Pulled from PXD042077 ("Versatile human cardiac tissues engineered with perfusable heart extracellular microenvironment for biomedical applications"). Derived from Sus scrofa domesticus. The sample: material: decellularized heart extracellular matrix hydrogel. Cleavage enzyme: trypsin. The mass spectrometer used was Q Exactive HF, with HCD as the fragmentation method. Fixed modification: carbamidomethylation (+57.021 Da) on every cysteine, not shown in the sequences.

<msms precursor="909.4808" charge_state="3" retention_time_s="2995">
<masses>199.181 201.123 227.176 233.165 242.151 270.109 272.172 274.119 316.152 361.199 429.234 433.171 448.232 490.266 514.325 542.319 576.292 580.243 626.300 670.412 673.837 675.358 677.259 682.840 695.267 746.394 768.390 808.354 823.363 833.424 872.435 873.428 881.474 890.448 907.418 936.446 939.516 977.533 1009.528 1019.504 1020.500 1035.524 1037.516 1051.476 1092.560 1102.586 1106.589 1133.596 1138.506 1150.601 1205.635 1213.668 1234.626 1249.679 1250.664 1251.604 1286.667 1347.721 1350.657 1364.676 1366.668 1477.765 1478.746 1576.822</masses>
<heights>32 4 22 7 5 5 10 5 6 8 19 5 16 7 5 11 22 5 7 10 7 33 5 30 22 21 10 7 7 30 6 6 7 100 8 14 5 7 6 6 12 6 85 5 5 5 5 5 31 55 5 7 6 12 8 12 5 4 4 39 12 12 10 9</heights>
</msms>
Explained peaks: 199.181 (a2), 201.123 (int. LS), 227.176 (b2), 270.109 (int. PGD), 274.119 (int. SW), 316.152 (int. LSD), 361.199 (y2), 429.234 (b4), 433.171 (int. PGDY), 448.232 (y3), 514.325 (a5), 542.319 (b5), 576.292 (y4), 580.243 (int. PGDYF), 670.412 (b6), 673.837 (b12-H2O++), 675.358 (y5), 682.840 (b12++), 695.267 (int. PGDYFD), 746.394 (y6), 833.424 (y7), 872.435 (y8-H2O), 873.428 (y8-NH3), 890.448 (y8), 939.516 (b9), 1019.504 (y9-H2O), 1020.500 (y9-NH3), 1037.516 (y9), 1102.586 (b10), 1150.601 (y10), 1249.679 (y11), 1364.676 (b12), 1477.765 (b13), 1576.822 (b14)
Rank 1: ILSDLKPGDYFDLVLFGSAVQSWR [very high, 99%]
Modifications: none; Error: +3.3 ppm; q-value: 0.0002